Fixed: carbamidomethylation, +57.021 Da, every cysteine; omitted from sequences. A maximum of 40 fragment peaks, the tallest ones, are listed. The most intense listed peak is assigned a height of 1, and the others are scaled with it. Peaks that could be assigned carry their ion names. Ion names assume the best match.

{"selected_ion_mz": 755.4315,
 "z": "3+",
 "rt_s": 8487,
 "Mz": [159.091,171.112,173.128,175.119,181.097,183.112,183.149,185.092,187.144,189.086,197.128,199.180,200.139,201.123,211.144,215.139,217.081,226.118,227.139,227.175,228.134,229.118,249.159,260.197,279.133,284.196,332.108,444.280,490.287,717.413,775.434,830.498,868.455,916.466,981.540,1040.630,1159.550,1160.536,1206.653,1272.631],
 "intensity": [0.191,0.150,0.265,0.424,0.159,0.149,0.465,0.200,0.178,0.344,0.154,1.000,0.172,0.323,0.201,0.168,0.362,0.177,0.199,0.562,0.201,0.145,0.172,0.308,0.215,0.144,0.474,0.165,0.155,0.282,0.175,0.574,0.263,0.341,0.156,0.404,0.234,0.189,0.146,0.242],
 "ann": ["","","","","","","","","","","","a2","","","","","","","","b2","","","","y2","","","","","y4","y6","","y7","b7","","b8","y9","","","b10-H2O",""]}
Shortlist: {"LLELDHFLKDPIINITELK": "90%"}
Modified residues: none | Mass error: -4.5 ppm | Share of listed intensity explained: 36% | Bonds covered: 8 of 18 | Protein: Proteasome activator complex subunit 3 (PSME3, E6ZHZ8) | Measured neutral mass: 2263.273 Da
Looks chimeric with: SEDLASLLYLNESSVMHSLR, 3+, precursor 755.38. Ions: y1 175.119, b2 217.081, b3 332.108, y8 916.466, y10 1159.550, y11 1272.631

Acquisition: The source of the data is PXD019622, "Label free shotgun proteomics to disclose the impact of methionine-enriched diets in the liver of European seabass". This one is from Dicentrarchus labrax. The sample was digested using trypsin. Data were collected on Q Exactive.